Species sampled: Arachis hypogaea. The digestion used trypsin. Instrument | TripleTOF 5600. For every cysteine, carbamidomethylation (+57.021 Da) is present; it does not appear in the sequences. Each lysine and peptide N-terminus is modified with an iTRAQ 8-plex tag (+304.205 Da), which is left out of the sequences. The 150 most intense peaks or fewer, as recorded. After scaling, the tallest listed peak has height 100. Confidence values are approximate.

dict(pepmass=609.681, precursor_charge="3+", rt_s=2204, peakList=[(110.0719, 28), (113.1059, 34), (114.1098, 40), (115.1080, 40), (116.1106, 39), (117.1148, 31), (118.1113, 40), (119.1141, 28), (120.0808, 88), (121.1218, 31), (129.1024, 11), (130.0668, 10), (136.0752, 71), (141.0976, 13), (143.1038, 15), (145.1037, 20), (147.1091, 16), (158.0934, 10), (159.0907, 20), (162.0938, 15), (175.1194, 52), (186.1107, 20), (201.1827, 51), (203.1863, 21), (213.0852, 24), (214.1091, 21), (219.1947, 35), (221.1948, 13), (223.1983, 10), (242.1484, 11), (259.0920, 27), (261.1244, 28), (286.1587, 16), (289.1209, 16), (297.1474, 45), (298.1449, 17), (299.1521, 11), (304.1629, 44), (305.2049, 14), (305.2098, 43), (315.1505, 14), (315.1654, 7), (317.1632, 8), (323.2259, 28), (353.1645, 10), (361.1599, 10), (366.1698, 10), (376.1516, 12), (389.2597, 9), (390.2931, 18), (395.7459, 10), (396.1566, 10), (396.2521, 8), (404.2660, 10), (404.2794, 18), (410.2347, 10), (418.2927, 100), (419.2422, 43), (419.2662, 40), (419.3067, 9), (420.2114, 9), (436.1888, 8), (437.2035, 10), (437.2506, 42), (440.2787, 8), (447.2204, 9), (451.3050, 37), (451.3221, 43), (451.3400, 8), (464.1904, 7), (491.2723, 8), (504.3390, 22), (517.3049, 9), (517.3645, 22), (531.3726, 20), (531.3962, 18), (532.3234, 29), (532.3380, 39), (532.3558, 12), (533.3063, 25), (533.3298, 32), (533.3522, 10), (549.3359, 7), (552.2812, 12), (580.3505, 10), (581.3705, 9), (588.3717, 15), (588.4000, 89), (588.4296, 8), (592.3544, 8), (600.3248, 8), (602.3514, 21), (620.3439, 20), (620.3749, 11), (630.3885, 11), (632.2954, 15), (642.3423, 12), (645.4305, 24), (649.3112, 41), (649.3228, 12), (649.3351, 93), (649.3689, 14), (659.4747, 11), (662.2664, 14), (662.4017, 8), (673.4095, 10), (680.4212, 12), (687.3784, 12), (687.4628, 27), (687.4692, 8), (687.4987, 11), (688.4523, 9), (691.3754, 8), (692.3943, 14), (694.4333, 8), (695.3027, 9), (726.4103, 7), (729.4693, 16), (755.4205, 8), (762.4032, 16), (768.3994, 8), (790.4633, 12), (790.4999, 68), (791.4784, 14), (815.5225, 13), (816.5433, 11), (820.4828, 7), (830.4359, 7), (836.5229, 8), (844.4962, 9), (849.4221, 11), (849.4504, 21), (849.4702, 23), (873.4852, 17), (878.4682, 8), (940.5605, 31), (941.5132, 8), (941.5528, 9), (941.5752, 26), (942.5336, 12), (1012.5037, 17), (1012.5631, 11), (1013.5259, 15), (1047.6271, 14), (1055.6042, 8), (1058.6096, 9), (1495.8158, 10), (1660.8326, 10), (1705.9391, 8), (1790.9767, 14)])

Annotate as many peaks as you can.
mz,ion
113.1059,reporter ion
114.1098,reporter ion
115.1080,reporter ion
116.1106,reporter ion
117.1148,reporter ion
118.1113,reporter ion
119.1141,reporter ion
121.1218,reporter ion
136.0752,immonium Y
158.0934,y1-NH3+
175.1194,y1+
305.2098,cleaved tag
376.1516,internal PDY
390.2931,a1+
418.2927,b1+
437.2506,y3+
531.3726,b2+
552.2812,y4+
588.4000,b3+
632.2954,y5-NH3+
649.3351,y5+
659.4747,a4+
687.4628,b4+
762.4032,y6+
815.5225,b5+
849.4504,y7+
1012.5037,y8+
1047.6271,b7-H2O+

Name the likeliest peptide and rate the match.
* IIGVQYSIPDYVR: 99%

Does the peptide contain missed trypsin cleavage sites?
No missed cleavages.

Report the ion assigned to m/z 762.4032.
The annotation at m/z 762.4032 is y6+, which stands for the last 6 residues (IPDYVR), charge 1+.

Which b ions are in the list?
b1, b2, b3, b4 and b5.

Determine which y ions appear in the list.
y1, y3, y4, y5, y6, y7 and y8.